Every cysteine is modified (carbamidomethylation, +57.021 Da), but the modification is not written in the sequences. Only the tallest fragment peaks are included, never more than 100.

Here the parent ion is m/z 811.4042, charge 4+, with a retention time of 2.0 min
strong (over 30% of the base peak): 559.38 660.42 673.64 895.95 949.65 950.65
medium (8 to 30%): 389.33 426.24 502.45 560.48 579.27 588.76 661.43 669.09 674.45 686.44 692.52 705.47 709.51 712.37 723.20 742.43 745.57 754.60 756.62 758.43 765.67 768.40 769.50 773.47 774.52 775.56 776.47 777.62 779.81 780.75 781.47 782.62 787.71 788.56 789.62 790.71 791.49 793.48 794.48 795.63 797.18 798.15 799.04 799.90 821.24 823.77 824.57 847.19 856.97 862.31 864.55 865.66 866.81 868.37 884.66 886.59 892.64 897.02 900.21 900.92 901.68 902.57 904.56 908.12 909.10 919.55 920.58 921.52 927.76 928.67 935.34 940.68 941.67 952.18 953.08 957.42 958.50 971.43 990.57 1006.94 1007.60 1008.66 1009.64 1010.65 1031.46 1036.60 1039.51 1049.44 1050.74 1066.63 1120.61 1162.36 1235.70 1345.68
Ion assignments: nothing assigned
Proposed peptide: unidentified
Precursor neutral mass: 3241.588 Da

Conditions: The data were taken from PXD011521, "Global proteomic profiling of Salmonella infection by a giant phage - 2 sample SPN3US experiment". The proteins underwent trypsin digestion. Spectra were acquired on LTQ Orbitrap Velos. The fragment scans are low resolution (about ±0.5 m/z).